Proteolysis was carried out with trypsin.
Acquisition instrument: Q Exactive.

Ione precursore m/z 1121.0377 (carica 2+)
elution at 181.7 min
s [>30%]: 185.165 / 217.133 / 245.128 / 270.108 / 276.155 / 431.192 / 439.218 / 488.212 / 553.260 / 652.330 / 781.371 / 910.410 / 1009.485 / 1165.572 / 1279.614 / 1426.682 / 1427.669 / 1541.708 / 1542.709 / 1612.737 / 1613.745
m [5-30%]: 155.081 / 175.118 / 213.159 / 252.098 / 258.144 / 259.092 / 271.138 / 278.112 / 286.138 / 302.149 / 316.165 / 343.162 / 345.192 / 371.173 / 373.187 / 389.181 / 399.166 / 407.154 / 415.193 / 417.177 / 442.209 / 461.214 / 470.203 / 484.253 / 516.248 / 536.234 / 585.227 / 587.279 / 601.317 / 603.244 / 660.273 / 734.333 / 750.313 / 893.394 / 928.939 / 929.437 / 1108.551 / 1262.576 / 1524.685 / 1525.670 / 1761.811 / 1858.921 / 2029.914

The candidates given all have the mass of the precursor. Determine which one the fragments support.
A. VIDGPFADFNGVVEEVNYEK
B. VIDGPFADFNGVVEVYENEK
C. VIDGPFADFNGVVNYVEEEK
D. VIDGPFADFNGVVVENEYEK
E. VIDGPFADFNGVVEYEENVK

Option: A; peptide: VIDGPFADFNGVVEEVNYEK.

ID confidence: confident
Assignments: 155.081 int GP, 185.165 a2, 213.159 b2, 217.133 int PF-CO, 245.128 int PF, 258.144 y2-H2O, 259.092 int EE, 270.108 int DGP, 271.138 int NGV, 276.155 y2, 278.112 int NY, 286.138 int IDG, 302.149 int GPF, 316.165 int PFA, 343.162 int EVN, 373.187 int GPFA, 407.154 int NYE, 417.177 int DGPF, 431.192 int PFAD, 439.218 y3, 536.234 y4-NH3, 553.260 y4, 652.330 y5, 781.371 y6, 893.394 y7-NH3, 910.410 y7, 928.939 y16++, 929.437 y16++ M+1, 1009.485 y8, 1108.551 y9, 1165.572 y10, 1262.576 y11-NH3, 1279.614 y11, 1426.682 y12, 1524.685 y13-NH3, 1541.708 y13, 1542.709 y13 M+1, 1612.737 y14, 1613.745 y14 M+1